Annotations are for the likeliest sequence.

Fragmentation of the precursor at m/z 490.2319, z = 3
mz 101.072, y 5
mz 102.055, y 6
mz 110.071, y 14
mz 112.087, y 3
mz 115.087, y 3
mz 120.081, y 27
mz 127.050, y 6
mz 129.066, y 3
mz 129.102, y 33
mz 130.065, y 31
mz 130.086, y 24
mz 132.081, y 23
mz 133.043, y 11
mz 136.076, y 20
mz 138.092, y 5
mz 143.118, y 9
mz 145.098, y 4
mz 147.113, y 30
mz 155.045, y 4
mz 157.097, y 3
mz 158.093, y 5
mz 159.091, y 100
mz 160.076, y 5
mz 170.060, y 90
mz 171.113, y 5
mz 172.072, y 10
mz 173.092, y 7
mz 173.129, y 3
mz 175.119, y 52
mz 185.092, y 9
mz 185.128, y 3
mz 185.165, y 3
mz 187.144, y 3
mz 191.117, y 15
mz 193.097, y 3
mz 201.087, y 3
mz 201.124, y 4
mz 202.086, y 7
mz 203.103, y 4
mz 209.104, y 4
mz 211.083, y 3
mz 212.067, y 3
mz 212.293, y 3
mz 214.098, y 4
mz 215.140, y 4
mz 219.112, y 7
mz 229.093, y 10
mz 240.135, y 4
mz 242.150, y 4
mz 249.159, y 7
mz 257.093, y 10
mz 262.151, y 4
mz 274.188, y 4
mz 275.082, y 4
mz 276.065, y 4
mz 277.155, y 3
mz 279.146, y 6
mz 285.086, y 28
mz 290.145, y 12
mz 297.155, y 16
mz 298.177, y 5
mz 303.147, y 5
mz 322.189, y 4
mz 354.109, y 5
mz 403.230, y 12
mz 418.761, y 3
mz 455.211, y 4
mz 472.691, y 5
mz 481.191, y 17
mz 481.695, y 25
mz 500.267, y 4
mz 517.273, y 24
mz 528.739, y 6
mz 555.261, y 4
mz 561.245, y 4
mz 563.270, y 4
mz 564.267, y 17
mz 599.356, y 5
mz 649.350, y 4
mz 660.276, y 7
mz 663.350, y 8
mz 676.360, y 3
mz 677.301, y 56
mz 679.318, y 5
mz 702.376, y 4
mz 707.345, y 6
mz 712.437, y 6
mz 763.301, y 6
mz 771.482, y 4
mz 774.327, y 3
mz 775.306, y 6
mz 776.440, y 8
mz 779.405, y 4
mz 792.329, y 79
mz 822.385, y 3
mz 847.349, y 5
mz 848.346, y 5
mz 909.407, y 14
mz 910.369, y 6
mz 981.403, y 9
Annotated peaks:
mz,ion
147.113,y1
707.345,y5
822.385,y6
909.407,y7
455.211,y7++
528.739,y8++
564.267,y9++
172.072,b2
229.093,b3
129.102,y1-H2O
130.086,y1-NH3
555.261,y9-H2O++
155.045,b2-NH3
211.083,b3-H2O
212.067,b3-NH3
242.150,internal GIA
561.245,internal GERW[Dioxidation]
102.055,imm(E)
112.087,imm(R-NH3)
120.081,imm(F)
159.091,imm(W)
First choice: GNGIAFSDGERW[Dioxidation]K, probable
Mods: dioxidation on W12 | Molecular formula: C63H93N19O22 | Share of listed intensity explained: 28% | Bonds covered: 8 of 12 | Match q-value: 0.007 | Source protein: Cytochrome P450 2F2 (Cyp2f2, P33267) | Residues: 110-122 | Order not shown by the fragments: G1-N2, G9-W12

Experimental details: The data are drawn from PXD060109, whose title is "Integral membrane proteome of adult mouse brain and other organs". Sample species: Mus musculus. The sample: genotype: wild type; material: lung; extract: integral membrane fraction (carbonate-extracted); time: adult. Enzyme: trypsin.